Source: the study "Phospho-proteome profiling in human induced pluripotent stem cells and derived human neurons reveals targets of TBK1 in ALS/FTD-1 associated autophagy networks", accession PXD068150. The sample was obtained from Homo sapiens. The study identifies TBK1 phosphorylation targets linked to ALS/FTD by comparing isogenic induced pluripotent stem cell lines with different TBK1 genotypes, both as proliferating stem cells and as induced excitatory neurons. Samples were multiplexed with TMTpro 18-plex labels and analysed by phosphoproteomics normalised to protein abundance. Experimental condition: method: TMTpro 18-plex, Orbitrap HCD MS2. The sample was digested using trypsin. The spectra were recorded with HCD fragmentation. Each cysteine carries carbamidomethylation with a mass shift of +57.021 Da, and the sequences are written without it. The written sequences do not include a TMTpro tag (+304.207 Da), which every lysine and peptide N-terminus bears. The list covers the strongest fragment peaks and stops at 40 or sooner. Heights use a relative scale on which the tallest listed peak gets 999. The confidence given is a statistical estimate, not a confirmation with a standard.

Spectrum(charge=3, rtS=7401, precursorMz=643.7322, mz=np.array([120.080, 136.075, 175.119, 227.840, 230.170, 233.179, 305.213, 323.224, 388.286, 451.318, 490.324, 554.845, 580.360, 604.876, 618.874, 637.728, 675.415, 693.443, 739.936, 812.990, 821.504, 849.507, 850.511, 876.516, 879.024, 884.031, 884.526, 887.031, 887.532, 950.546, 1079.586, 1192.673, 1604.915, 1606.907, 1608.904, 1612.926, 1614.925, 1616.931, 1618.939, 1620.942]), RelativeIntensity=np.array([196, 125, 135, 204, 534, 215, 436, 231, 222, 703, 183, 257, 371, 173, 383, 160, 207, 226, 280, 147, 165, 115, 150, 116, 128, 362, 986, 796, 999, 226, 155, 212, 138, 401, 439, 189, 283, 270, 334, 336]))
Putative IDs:
- KLEEQLEK	confident
Theoretical neutral mass: 1928.1764 Da; Precursor mass error: -0.9 ppm; Intensity explained: 33%; Backbone bonds with an ion: 7 of 7; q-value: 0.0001; Taxon: Homo sapiens
Peak labels: 305.21 [intact tag], 451.32 [y1], 490.32 [b3 2+], 554.85 [b4 2+], 580.36 [y2], 618.87 [b5 2+], 637.73 [precursor-H2O 3+], 675.42 [b6 2+], 693.44 [y3], 739.94 [b7 2+], 821.50 [y4], 950.55 [y5], 1079.59 [y6], 1192.67 [y7]